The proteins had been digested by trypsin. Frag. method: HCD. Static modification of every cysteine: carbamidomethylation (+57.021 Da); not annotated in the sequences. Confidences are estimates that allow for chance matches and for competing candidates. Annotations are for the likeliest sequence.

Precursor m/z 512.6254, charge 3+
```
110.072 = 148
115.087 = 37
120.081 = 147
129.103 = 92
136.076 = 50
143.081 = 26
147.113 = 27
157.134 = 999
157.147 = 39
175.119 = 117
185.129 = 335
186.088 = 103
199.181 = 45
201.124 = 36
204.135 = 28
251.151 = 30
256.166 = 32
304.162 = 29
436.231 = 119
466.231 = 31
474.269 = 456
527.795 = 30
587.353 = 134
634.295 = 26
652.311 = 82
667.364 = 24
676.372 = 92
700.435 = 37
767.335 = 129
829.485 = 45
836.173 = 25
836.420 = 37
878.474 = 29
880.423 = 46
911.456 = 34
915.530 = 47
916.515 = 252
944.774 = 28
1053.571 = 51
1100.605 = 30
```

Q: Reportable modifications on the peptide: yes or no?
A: Reportable modification: yes; deamidation on Q8.

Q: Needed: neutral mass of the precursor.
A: The calculation (m/z − 1.00728) × 3 returns 1534.854 Da.

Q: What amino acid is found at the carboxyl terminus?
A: Arginine (R)

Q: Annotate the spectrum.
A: 110.072 (imm. H), 157.134 (a2), 175.119 (y1), 185.129 (b2), 186.088 (internal-AN), 251.151 (internal-IH), 256.166 (b3), 304.162 (y2), 436.231 (internal-ANIH), 474.269 (y4), 587.353 (y5), 667.364 (y12-H2O 2+), 676.372 (y12 2+), 700.435 (y6), 829.485 (y7), 836.420 (b8), 916.515 (y8), 1053.571 (y9)

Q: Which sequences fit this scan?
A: ALANIHSQ[Deamidated]LLGLER, probability 99%

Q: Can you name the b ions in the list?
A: b2, b3 and b8.

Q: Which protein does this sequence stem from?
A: Protein tweety homolog 1 (TTYH1, Q9H313), residues 321 to 334.

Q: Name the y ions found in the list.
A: y1, y2, y4, y5, y6, y7, y8, y9 and y12.